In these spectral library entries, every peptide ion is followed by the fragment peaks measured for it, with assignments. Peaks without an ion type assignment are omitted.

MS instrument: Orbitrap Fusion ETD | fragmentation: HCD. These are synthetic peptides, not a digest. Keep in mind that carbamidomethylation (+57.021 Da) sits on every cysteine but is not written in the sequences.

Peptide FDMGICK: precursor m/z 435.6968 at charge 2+
{104.0526, 3} [imm M]
{120.0808, 100} [imm F]
{129.1022, 27} [y1-H2O]
{130.0861, 10} [y1-NH3]
{133.0429, 2} [imm C(cam)]
{143.1180, 4} [int. GI-CO]
{147.1129, 18} [y1]
{171.1128, 3} [int. GI]
{235.1068, 19} [a2]
{263.1020, 18} [b2]
{289.1325, 4} [y2-H2O]
{296.1305, 2} [y5-NH3^2]
{304.0973, 2} [int. DMG]
{307.1428, 33} [y2]
{420.2257, 4} [y3]
{477.2502, 19} [y4]
{608.2890, 41} [y5]
{723.3187, 27} [y6]
ID confidence: 99%

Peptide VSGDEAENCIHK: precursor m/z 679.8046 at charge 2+
{130.0862, 6} [y1-NH3]
{147.1129, 11} [y1]
{159.1125, 29} [a2]
{187.1070, 17} [b2]
{260.0880, 12} [int. SGD]
{266.1601, 8} [y2-H2O]
{284.1709, 28} [y2]
{302.0957, 8} [int. GDE]
{359.1565, 11} [b4]
{389.1304, 11} [int. SGDE]
{491.7193, 9} [y8-H2O^2]
{586.7549, 44} [y10^2]
{621.7683, 16} [y11-NH3^2]
{630.2681, 100} [y11^2]
{670.8022, 34} [precursor-H2O^2]
{671.3152, 32} [y5]
{800.3707, 42} [y6]
{871.4186, 62} [y7]
{1000.4548, 14} [y8]
{1172.5070, 44} [y10]
{1173.4958, 9} [y10+i]
{1259.5470, 24} [y11]
ID confidence: 99%

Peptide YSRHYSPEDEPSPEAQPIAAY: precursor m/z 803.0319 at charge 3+
{101.0707, 2} [imm Q]
{115.0864, 2} [int. AA-CO]
{136.0757, 21} [imm Y]
{143.0815, 3} [int. AA]
{182.0810, 48} [y1]
{183.1490, 32} [int. PI-CO]
{200.1028, 3} [int. AQ]
{211.1439, 18} [int. PI]
{227.1021, 11} [int. PE]
{253.1175, 20} [y2]
{282.1806, 24} [int. PIA]
{298.1386, 11} [int. PEA]
{324.1544, 3} [y3]
{353.2173, 8} [int. PIAA]
{426.1982, 20} [int. PEAQ]
{482.2273, 5} [int. PSPEA]
{534.2928, 14} [y5]
{544.2633, 2} [b4]
{568.2407, 10} [b9^2]
{610.2797, 10} [int. PSPEAQ]
{632.7638, 11} [b10^2]
{681.2947, 5} [b11^2]
{707.3259, 12} [b5]
{715.8002, 17} [b12-H2O^2]
{724.8063, 20} [b12^2]
{794.3590, 20} [b6]
{828.8517, 5} [b14-H2O^2]
{837.8553, 35} [b14^2]
{864.3665, 6} [b15-H2O^2]
{873.3721, 30} [b15^2]
{928.3990, 13} [b16-H2O^2]
{937.4031, 100} [b16^2]
{985.9344, 8} [b17^2]
{1020.4489, 7} [b8]
{1033.4714, 2} [b18-H2O^2]
{1033.9557, 2} [b18-NH3^2]
{1042.4705, 6} [b18^2]
{1077.9912, 10} [b19^2]
{1113.5040, 3} [b20^2]
{1114.0131, 7} [y20-NH3^2]
{1135.4769, 17} [b9]
{1264.5256, 15} [b10]
{1265.5457, 12} [b10+i]
{1448.6028, 10} [b12]
ID confidence: 99%